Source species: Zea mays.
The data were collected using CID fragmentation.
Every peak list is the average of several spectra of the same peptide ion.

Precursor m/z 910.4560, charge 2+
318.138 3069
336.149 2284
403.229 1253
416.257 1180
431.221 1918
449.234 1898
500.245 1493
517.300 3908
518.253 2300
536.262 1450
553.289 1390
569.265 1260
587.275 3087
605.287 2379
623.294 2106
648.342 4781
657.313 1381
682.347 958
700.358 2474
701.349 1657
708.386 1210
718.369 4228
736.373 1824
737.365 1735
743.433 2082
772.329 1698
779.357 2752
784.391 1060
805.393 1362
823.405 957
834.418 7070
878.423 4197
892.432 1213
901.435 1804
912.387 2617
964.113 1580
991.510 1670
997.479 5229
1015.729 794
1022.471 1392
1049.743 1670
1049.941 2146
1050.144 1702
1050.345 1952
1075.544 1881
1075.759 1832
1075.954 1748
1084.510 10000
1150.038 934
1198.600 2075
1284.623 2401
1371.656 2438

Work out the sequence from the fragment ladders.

The precursor sits at m/z 910.4560 with charge 2+, so the neutral mass is 1818.897 Da.

y series, read from the C-terminus, beginning at water plus a proton (19.018):
y 416.257: +397.239 = a gap, not read here
y 517.300: +101.043 = T
y 648.342: +131.042 = M
y 834.418: +186.076 = W
y 997.479: +163.061 = Y
y 1084.510: +87.031 = S
y 1284.623: +200.113 = perhaps L/I + S, or T + V (order unknown)
y 1371.656: +87.033 = S
Mass difference, last y ion to MH+: 448.25 = a gap, not read here

b ions, from the N-terminus, starting at a proton (1.007):
b 336.149: +335.142 = a gap, not read here
b 449.234: +113.085 = L/I
b 536.262: +87.028 = S
b 623.294: +87.032 = S
b 736.373: +113.079 = L/I
b 823.405: +87.032 = S

These singly charged ions give only part of the sequence: {335.142}LSSLSYWMT{397.239}. Any L could be I.

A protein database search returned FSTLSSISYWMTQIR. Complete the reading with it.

Gap 335.142 -> FST (335.148)
Gap 397.239 -> QIR (397.244)
Whole peptide: calculated 1818.897 Da, measured 1818.897.

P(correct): 99%
Labelled peaks:
ion	m/z
y3	416.257
y4	517.300
y5	648.342
y6	834.418
y7	997.479
y8	1084.510
y10	1284.623
y11	1371.656
b3	336.149
b4	449.234
b5	536.262
b6	623.294
b7	736.373
b8	823.405
y13-H2O^2+	784.391
b3-H2O	318.138
b4-H2O	431.221
b5-H2O	518.253
b6-H2O	605.287
b7-H2O	718.369
b8-H2O	805.393
a7	708.386
precursor-H2O^2+	901.435
b7 13C	737.365